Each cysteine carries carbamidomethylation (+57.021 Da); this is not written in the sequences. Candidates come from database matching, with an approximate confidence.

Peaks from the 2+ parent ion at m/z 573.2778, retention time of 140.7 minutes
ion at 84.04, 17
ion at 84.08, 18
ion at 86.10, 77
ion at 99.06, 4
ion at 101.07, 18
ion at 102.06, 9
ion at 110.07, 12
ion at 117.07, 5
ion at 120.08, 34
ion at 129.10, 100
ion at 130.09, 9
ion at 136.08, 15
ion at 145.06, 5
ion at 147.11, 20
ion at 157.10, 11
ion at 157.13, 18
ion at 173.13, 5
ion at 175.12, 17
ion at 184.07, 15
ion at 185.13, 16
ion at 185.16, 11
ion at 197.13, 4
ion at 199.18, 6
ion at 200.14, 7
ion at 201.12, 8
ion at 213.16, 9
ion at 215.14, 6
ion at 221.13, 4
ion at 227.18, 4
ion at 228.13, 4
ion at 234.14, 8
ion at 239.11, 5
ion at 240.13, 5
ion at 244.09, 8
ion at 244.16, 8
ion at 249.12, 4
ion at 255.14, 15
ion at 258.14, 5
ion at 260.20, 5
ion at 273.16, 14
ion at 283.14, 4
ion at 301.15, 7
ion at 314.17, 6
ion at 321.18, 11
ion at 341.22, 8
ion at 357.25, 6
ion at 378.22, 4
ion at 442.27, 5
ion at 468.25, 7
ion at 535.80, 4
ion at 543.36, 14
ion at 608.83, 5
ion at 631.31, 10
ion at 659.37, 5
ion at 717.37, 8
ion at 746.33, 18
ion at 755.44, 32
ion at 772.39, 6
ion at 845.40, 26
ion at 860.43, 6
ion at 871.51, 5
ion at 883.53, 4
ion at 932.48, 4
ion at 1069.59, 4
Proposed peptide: GSGVVDYFSSK 0.99
Formula: C51H76N12O18
Calculated mass: 1144.5401 Da
Share of listed intensity explained: 43%
Backbone bonds with an ion: 8 of 10
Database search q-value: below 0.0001
From protein: SUMO-activating enzyme subunit 1 (sae1, Q6IQS6)
Neutral mass: 1144.541 Da
Order not shown by the fragments: G1-S2, G3-V4
Peaks accounted for:
mz,ion
147.11,y1
234.14,y2
321.18,y3
468.25,y4
631.31,y5
746.33,y6
845.40,y7
145.06,b2
301.15,b4
129.10,y1-H2O
130.09,y1-NH3
184.07,b3-H2O
283.14,b4-H2O
117.07,a2
273.16,a4
314.17,int VVD
84.08,imm K-NH3
120.08,imm F
136.08,imm Y
Another precursor seems to contribute: GVQDTFGEKPDGVLVR, charge 3, m/z 572.97; its peaks: b2 157.10, y1 175.12, y5 543.36, y7 755.44, y8 883.53, y10 1069.59

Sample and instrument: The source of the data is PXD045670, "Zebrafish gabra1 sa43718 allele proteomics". Organism: Danio rerio. Proteomics of whole brain homogenates from zebrafish larvae carrying the gabra1 sa43718 nonsense allele compared with wildtype siblings. Pools of nine brains per genotype with two biological replicates were analysed to find proteins with abnormal expression after loss of gabra1 function. For digestion, trypsin was used. What were the spectra measured on? Q Exactive.